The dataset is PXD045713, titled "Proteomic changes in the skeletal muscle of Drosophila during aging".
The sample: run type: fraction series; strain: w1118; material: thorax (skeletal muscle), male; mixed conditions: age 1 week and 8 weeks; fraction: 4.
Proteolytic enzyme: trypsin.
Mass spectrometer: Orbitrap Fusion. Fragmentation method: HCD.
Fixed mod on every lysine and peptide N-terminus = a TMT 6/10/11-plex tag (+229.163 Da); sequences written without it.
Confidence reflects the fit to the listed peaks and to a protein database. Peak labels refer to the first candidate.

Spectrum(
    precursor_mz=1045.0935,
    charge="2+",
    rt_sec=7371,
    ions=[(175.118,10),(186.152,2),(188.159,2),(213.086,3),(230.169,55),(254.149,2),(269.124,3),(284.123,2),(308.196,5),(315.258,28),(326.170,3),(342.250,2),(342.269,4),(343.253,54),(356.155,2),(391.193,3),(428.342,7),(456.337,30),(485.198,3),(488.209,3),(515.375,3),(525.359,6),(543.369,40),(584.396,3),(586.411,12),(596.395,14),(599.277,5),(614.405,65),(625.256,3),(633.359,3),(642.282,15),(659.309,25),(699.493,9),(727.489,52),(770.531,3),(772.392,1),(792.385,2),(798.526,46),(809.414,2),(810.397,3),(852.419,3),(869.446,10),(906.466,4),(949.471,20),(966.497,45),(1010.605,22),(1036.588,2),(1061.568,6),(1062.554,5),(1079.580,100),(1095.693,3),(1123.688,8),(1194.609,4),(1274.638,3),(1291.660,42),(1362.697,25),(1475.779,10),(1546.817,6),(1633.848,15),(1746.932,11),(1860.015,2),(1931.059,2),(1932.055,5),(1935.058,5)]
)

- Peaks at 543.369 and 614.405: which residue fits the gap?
  Taking the difference yields 71.036, in agreement with alanine (A), residue mass 71.037.

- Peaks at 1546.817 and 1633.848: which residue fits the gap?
  The separation is 87.031, consistent with serine (S) at residue mass 87.032.

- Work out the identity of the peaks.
  175.118 is y1 +R, 391.193 is y3 +SE, 659.309 is y6 +PGN, 772.392 is y7 +L, 869.446 is y8 +P, 966.497 is y9 +P, 1079.580 is y10 +L, 1194.609 is y11 +D, 1291.660 is y12 +P, 1362.697 is y13 +A, 1475.779 is y14 +I, 1546.817 is y15 +A, 1633.848 is y16 +S, 1746.932 is y17 +I, 343.253 is b1 +I, 456.337 is b2 +I, 543.369 is b3 +S, 614.405 is b4 +A, 727.489 is b5 +I, 798.526 is b6 +A, 1010.605 is b8 +PD, 1123.688 is b9 +L, 488.209 is y4-17, 642.282 is y6-17, 852.419 is y8-17, 949.471 is y9-17, 1061.568 is y10-18, 1062.554 is y10-17, 1274.638 is y12-17, 525.359 is b3-18, 596.395 is b4-18, 315.258 is a1, 428.342 is a2, 515.375 is a3, 586.411 is a4, 699.493 is a5, 770.531 is a6, 1095.693 is a9, 1036.588 is precursor-17^2, 213.086 is int(PD), 269.124 is int(PGN), 284.123 is int(APD), 308.196 is int(LPP), 326.170 is int(PDL), 356.155 is int(PGNS), 485.198 is int(PGNSE), 633.359 is int(PDLPPL), 230.169 is whole tag

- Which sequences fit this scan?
  IISAIAPDLPPLPGNSER
Conf.: 0.99